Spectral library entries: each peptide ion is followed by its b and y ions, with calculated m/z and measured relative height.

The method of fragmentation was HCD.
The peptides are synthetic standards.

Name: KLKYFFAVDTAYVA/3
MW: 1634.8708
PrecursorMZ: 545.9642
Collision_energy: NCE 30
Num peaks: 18
189.123 754 y2
242.186 102 b2
370.281 41 b3
449.763 20 b7^2+
499.297 82 b8^2+
533.345 41 b4
556.811 184 b9^2+
607.334 408 b10^2+
642.853 999 b11^2+
680.413 102 b5
724.385 469 b12^2+
773.919 82 b13^2+
827.481 122 b6
898.519 204 b7
997.587 122 b8
1112.614 61 b9
1213.662 41 b10
1284.699 306 b11

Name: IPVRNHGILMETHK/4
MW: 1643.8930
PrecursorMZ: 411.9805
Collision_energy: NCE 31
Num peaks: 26
147.113 261 y1
193.113 34 y3^2+
211.144 34 b2
284.172 182 y2
359.211 23 b6^2+
385.219 193 y3
387.722 999 b7^2+
436.239 23 y7^2+
444.264 545 b8^2+
464.750 34 y8^2+
478.926 45 y12^3+
500.270 34 b13^3+
500.806 102 b9^2+
511.277 329 y13^3+
514.262 216 y4
533.279 45 y9^2+
580.357 23 b5
590.301 45 y10^2+
645.302 284 y5
668.351 79 y11^2+
717.885 45 y12^2+
758.387 272 y6
774.437 102 b7
871.471 57 y7
887.521 34 b8
928.492 34 y8

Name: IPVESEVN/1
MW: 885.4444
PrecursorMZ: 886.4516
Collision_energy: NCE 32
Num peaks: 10
133.061 90 y1
211.144 679 b2
232.129 150 y2
310.213 330 b3
439.255 779 b4
526.287 500 b5
577.246 110 y5
655.330 999 b6
754.398 480 b7
773.368 360 y7

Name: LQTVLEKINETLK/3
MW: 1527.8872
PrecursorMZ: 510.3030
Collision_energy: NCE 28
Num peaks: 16
147.113 40 y1
242.150 230 b2
260.197 10 y2
343.198 30 b3
361.245 20 y3
423.258 30 y7^2+
487.779 30 y8^2+
544.322 200 y9^2+
593.856 140 y10^2+
604.330 60 y5
644.380 999 y11^2+
708.409 220 y12^2+
717.414 90 y6
845.509 50 y7
974.552 70 y8
1087.636 60 y9

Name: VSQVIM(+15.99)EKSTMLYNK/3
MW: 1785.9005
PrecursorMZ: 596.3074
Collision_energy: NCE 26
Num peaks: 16
147.113 70 y1
187.108 220 b2
261.156 70 y2
315.166 70 b3
414.235 20 b4
424.219 50 y3
537.303 50 y4
630.802 250 y10^2+
668.344 50 y5
687.344 500 y11^2+
736.878 699 y12^2+
769.391 90 y6
800.907 669 y13^2+
844.423 999 y14^2+
856.423 50 y7
1113.561 20 y9

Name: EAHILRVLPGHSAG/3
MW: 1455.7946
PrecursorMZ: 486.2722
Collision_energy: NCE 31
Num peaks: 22
147.076 363 y2
226.119 91 b4^2+
234.108 363 y3
338.146 636 b3
360.711 363 b6^2+
371.167 182 y4
410.245 454 b7^2+
428.189 91 y5
447.251 91 y9^2+
451.230 182 b4
466.787 454 b8^2+
503.793 545 y10^2+
525.242 999 y6
543.825 999 b10^2+
560.335 817 y11^2+
612.354 273 b11^2+
628.865 545 y12^2+
638.326 91 y7
655.870 182 b12^2+
664.383 182 y13^2+
932.568 182 b8
1086.642 273 b10

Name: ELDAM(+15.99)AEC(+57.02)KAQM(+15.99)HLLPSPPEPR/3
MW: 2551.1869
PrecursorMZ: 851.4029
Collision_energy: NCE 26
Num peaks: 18
272.172 344 y2
358.161 34 b3
571.819 34 y10^2+
595.320 69 y5
744.885 34 y13^2+
774.318 138 b13^2+
779.405 999 y7
830.860 310 b14^2+
887.402 448 b15^2+
888.948 103 y15^2+
892.489 310 y8
953.469 69 y16^2+
988.988 172 y17^2+
1005.573 69 y9
1062.505 103 y18^2+
1098.024 69 y19^2+
1141.019 138 b20^2+
1155.537 103 y20^2+

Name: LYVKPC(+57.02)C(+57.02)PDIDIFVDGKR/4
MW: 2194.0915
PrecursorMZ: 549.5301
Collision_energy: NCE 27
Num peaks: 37
175.119 40 y1
180.621 20 y3^2+
238.135 10 y4^2+
277.155 370 b2
287.669 50 y5^2+
360.235 120 y3
361.203 130 y6^2+
376.223 30 b3
417.745 90 y7^2+
425.563 90 y11^3+
461.220 30 b7^2+
475.262 290 y4
531.801 80 y9^2+
564.601 420 y14^3+
567.260 30 b9^2+
574.331 300 y5
589.314 40 y10^2+
607.299 270 y15^3+
623.802 10 b10^2+
637.841 340 y11^2+
640.322 999 y16^3+
681.315 110 b11^2+
694.676 709 y17^3+
717.856 50 y12^2+
721.399 330 y6
737.857 20 b12^2+
761.401 20 b6
797.871 30 y13^2+
834.483 70 y7
846.398 789 y14^2+
910.445 50 y15^2+
921.432 30 b7
949.510 90 y8
1062.594 20 y9
1133.512 10 b9
1274.674 20 y11
1361.623 20 b11

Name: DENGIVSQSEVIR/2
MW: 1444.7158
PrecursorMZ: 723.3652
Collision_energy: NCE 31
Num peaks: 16
175.119 80 y1
245.077 170 b2
288.203 50 y2
359.120 60 b3
387.271 40 y3
416.141 410 b4
516.314 40 y4
529.225 90 b5
603.346 120 y5
628.294 30 b6
731.405 120 y6
818.437 699 y7
917.505 999 y8
1030.589 70 y9
1087.611 140 y10
1201.654 40 y11